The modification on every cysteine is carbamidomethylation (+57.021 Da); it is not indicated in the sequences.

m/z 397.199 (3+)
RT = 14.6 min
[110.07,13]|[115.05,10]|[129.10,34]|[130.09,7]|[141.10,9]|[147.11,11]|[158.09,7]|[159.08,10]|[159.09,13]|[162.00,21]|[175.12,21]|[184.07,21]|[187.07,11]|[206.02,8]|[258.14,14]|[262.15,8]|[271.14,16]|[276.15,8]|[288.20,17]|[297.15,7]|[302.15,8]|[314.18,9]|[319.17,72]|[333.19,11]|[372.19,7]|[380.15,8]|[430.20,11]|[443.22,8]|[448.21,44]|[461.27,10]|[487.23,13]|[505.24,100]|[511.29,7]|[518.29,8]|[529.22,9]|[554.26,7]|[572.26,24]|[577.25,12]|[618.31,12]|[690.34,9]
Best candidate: AK[+114.0429]EELGEGSR, confident, 99%
Modified residues: a diglycine remnant of ubiquitin on K2
Theoretical neutral mass: 1188.5735 Da
Share of listed intensity explained: 58%
Bonds covered: 8 of 9
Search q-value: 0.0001
Protein: Trimeric intracellular cation channel type A (Tmem38a, Q3TMP8)
Protein positions: 281-290
Organism: Mus musculus
Measured neutral mass: 1188.575 Da
Residues the ladder does not order: A1-K2
Interpreted peaks: y1-NH3 at 158.09, int. GE-CO at 159.08, y1 at 175.12, int. GE at 187.07, y2 at 262.15, b2-NH3 at 297.15, y3-NH3 at 302.15, b2 at 314.18, y3 at 319.17, int. K[+114.0429]E at 372.19, y4-H2O at 430.20, b3 at 443.22, y4 at 448.21, y5-H2O at 487.23, y5 at 505.24, b4-H2O at 554.26, b4 at 572.26, y6 at 618.31

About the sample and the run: The sample derives from Mus musculus. The study asks whether the muscle-specific E3 ubiquitin ligase MuRF1 is required for muscle wasting caused by pancreatic cancer. Wild-type and MuRF1 knockout mice received orthotopic KPC pancreatic tumor cells or saline (sham), and tibialis anterior muscles were collected over tumor progression. This dataset covers the ubiquitinome, measured on pooled muscle samples per group. Proteolytic enzyme: trypsin. MS instrument: Orbitrap Fusion Lumos | fragmentation: HCD.